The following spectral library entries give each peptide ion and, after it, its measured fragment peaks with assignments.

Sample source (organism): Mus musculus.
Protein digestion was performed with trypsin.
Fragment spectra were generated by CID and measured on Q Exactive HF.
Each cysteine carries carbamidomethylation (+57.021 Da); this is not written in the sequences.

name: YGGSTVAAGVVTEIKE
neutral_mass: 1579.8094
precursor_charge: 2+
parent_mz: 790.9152
m_z: [276.16,430.17,448.18,518.28,519.25,536.27,537.26,547.25,565.26,618.30,619.33,648.32,659.30,670.37,681.33,718.40,760.36,781.88,783.89,825.39,845.41,864.43,874.47,874.50,945.53,945.55,1016.56,1115.63,1180.56,1306.68,1452.74,1467.68,1481.69,1544.77,1552.76,1562.80,1563.74,1565.70,1580.76,1580.82]
relInt: [94,60,52,87,72,75,57,125,96,64,124,59,65,59,53,114,55,78,78,52,57,61,82,176,229,52,265,118,58,56,52,114,52,125,63,217,139,60,999,598]
label: ["y2",null,"b5-H2O","y4",null,null,null,"b6-H2O","b6",null,"y5",null,null,null,null,"y6",null,null,null,null,"b10-H2O",null,null,"y8","y9",null,"y10","y11",null,null,null,null,null,null,null,null,null,null,null,"precursor"]
Probability: 99%

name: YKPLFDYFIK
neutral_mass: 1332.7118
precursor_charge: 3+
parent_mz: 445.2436
m_z: [233.17,237.66,260.20,279.10,312.14,339.24,343.19,360.24,361.15,361.23,362.71,367.24,377.19,388.73,389.22,394.22,395.22,398.18,407.27,424.23,426.17,451.24,452.23,473.24,474.31,475.24,478.23,485.28,491.27,502.31,522.78,570.33,573.24,585.84,602.30,685.36,832.42,911.46,945.50,1042.57]
relInt: [236,193,239,441,173,331,124,160,204,130,145,193,452,158,182,134,173,131,441,129,524,132,131,221,241,157,124,459,144,260,126,675,185,134,171,999,831,175,127,232]
label: [null,null,"y2","int DY",null,"int KPL",null,null,null,"a3",null,null,null,null,"b3",null,null,null,"y3","int YFI","int FDY",null,null,"int PLFD","a4",null,null,"b4-NH3",null,"b4",null,"y4","int FDYF","y9++",null,"y5","y6",null,"y7","y8"]
Probability: 99%